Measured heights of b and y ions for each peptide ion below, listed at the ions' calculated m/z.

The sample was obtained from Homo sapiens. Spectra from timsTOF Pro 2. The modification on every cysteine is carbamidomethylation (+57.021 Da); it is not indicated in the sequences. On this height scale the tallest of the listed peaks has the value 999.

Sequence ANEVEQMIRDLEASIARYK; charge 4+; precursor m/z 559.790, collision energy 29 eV
537.3143 428 y4
650.3984 245 y5
737.4304 503 y6
783.4271 999 y13²⁺
808.4676 299 y7
847.4564 911 y14²⁺

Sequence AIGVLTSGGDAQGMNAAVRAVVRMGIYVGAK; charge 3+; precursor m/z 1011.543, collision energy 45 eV
242.1499 767 b3
707.4086 999 y7
871.4520 553 b10
1196.1228 981 y24²⁺
1239.6388 981 y25²⁺
1290.1627 705 y26²⁺
1346.7047 410 y27²⁺

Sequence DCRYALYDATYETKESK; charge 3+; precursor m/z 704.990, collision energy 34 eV
363.1874 712 y3
442.7216 624 y7²⁺
471.7105 541 b7²⁺
491.2824 222 y4
493.2455 486 y8²⁺
528.7640 712 y9²⁺
529.2240 342 b8²⁺
586.2775 106 y10²⁺
592.3301 319 y5
595.2293 319 b4
615.2664 574 b10²⁺
666.2664 291 b5
721.3727 453 y6
779.3505 592 b6
884.4360 259 y7
940.4120 999 b15²⁺
942.4138 361 b7
985.4836 314 y8
1056.5208 421 y9
1057.4408 171 b8
1128.4779 347 b9
1171.5477 356 y10
1229.5255 356 b10

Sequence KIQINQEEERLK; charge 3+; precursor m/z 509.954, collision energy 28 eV
242.1863 246 b2
260.1969 306 y2
299.1896 327 b5²⁺
337.6952 327 y5²⁺
370.2449 524 b3
402.2165 529 y6²⁺
416.2980 306 y3
427.7402 265 b7²⁺
466.2458 304 y7²⁺
483.3289 314 b4
523.2673 319 y8²⁺
545.3406 639 y4
579.8093 999 y9²⁺
597.3719 400 b5
634.8333 376 b10²⁺
643.8386 439 y10²⁺
674.3832 519 y5
691.3754 254 b11²⁺
700.3806 195 y11²⁺
725.4305 231 b6
803.4258 768 y6
854.4730 254 b7
931.4843 197 y7
983.5156 125 b8
1045.5272 405 y8
1158.6113 109 y9

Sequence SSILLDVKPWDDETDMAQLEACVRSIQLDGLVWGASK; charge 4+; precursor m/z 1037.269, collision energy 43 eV
288.1554 326 b3
362.2034 207 y4
401.2395 579 b4
514.3235 162 b5
523.2875 35 y10²⁺
548.2827 312 y5
587.3168 283 y11²⁺
627.8401 218 b11²⁺
629.3505 159 b6
647.3511 145 y6
685.3535 293 b12²⁺
687.3748 199 y13²⁺
728.4189 242 b7
749.8748 323 b13²⁺
760.4352 199 y7
765.4254 609 y14²⁺
800.3987 186 b14²⁺
814.9596 337 y15²⁺
817.4567 528 y8
856.5139 285 b8
857.9122 374 b15²⁺
894.9749 218 y16²⁺
923.4324 240 b16²⁺
930.4935 361 y17²⁺
932.4836 156 y9
958.9509 197 b17²⁺
995.0148 999 y18²⁺
1022.9802 315 b18²⁺
1045.5676 154 y10
1051.5568 514 y19²⁺
1079.5222 355 b19²⁺
1115.5861 606 y20²⁺
1139.6459 140 b10
1144.0436 224 b20²⁺
1151.1046 390 y21²⁺
1173.6262 186 y11
1179.5621 234 b21²⁺
1216.6249 377 y22²⁺
1254.6729 105 b11
1259.5774 121 b22²⁺
1274.1383 250 y23²⁺
1286.7103 140 y12
1324.6622 272 y24²⁺
1369.6998 110 b12
1373.7423 100 y13
1387.1622 73 b24²⁺
1446.6969 121 y26²⁺
1498.7424 121 b13
1599.7900 202 b14
1645.7765 183 y29²⁺

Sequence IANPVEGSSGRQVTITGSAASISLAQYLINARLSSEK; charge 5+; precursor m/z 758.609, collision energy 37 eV
276.1554 502 y2
299.1714 372 b3
450.2195 594 y4
563.3035 381 y5
598.8046 415 b12²⁺
624.3351 430 b6
698.8626 473 b14²⁺
719.4046 285 y6
746.9095 999 y13²⁺
790.4418 560 y7
803.4516 579 y14²⁺
834.4392 743 b17²⁺
846.9676 488 y15²⁺
903.5096 545 y16²⁺
904.4847 536 y8
947.0256 290 y17²⁺
982.5442 352 y18²⁺
992.5084 772 b21²⁺
1017.5687 265 y9
1018.0627 323 y19²⁺
1068.5432 164 b11
1130.6528 188 y10
1149.1084 430 b24²⁺
1184.6270 512 b25²⁺

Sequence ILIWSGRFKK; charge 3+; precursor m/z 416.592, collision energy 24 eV
454.7587 794 y7²⁺
511.3007 852 y8²⁺
567.8428 999 y9²⁺
635.3987 435 y5
722.4308 929 y6
908.5101 429 y7

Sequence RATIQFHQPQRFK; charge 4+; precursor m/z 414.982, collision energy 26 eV
329.1932 803 b3
442.2773 437 b4
450.2823 500 y3
470.7592 745 y7²⁺
544.2934 544 y8²⁺
570.3358 384 b5
578.3409 384 y4
604.3202 419 b10²⁺
608.3227 602 y9²⁺
675.3937 919 y5
717.4042 147 b6
803.4523 999 y6
940.5112 245 y7

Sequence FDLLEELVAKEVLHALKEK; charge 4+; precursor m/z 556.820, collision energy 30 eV
517.3344 663 y4
588.3715 631 y5
597.8639 999 y10²⁺
633.3824 616 y11²⁺
682.9166 616 y12²⁺
725.4304 743 y6
739.4587 807 y13²⁺
803.9800 855 y14²⁺
838.5145 743 y7
868.5013 839 y15²⁺
925.0433 671 y16²⁺
937.5829 256 y8
1066.6255 679 y9
1265.7576 503 y11
1364.8260 416 y12

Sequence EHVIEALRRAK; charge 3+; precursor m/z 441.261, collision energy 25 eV
267.1088 551 b2
422.2616 473 y7²⁺
478.8036 103 y8²⁺
479.2613 324 b4
528.3378 999 y9²⁺
588.3358 339 b10²⁺

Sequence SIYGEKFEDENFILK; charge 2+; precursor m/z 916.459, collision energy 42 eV
260.1969 644 y2
364.1867 145 b3
373.2809 210 y3
421.2082 466 b4
520.3494 451 y4
550.2507 427 b5
634.3923 274 y5
678.3457 419 b6
763.4349 602 y6
825.4141 138 b7
878.4618 520 y7
954.4567 306 b8
1007.5044 513 y8
1069.4836 372 b9
1154.5729 999 y9
1198.5262 335 b10
1282.6677 439 y10
1312.5692 368 b11
1411.7103 143 y11
1459.6376 96 b12
1468.7318 155 y12
1572.7217 225 b13
1631.7952 64 y13
1685.8058 138 b14

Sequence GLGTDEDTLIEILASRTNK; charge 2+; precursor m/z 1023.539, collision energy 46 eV
444.2089 885 b5
605.3365 904 y5
676.3737 409 y6
688.2784 257 b7
789.3261 999 b8
789.4577 561 y7
902.4102 961 b9
902.5418 647 y8
1015.4943 552 b10
1031.5844 704 y9
1144.6685 742 y10
1257.6208 105 b12
1257.7526 809 y11
1370.7050 875 b13
1441.7421 257 b14
1684.8752 419 b16

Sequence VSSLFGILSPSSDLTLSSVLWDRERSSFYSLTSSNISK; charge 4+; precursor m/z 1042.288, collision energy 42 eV
387.2238 213 b4
534.2922 202 b5
591.3137 606 b6
704.3978 999 b7
817.4818 404 b8
904.5139 674 b9
1088.5986 629 b11
1138.5690 786 y19²⁺
1382.2010 415 y24²⁺
1675.3309 270 y30²⁺